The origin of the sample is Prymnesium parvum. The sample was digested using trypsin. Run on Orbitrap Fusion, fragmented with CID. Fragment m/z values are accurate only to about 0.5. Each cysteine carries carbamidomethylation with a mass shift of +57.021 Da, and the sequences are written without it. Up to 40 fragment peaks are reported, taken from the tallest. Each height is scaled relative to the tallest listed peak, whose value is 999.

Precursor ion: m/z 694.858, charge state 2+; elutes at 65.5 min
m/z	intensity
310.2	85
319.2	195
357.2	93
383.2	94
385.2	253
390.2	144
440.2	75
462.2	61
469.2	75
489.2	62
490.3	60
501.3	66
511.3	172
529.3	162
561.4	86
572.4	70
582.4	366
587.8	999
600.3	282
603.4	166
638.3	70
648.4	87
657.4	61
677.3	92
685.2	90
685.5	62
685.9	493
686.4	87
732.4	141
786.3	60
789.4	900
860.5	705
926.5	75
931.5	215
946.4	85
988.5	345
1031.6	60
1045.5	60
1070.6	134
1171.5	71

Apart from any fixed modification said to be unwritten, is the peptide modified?
Negative.

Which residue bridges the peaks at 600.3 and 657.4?
The difference is 57.1, which corresponds to glycine (G), residue mass 57.0.

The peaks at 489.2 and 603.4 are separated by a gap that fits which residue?
The step is 114.2; asparagine (N) has residue mass 114.0 and matches it.

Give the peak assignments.
319.2: y3 | 390.2: y4 | 489.2: y5 | 603.4: y6 | 732.4: y7 | 789.4: y8 | 860.5: y9 | 931.5: y10 | 988.5: y11 | 587.8: y12 2+ | 638.3: y13 2+ | 529.3: b5 | 600.3: b6 | 657.4: b7 | 786.3: b8 | 1070.6: b11 | 1171.5: b12 | 383.2: b3-H2O | 440.2: b4-H2O | 511.3: b5-H2O | 582.4: b6-H2O | 501.3: a5 | 572.4: a6 | 685.9: p-H2O 2+

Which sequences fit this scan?
LTWGAAGENVATAK (confidence 99%)

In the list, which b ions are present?
b5, b6, b7, b8, b11 and b12.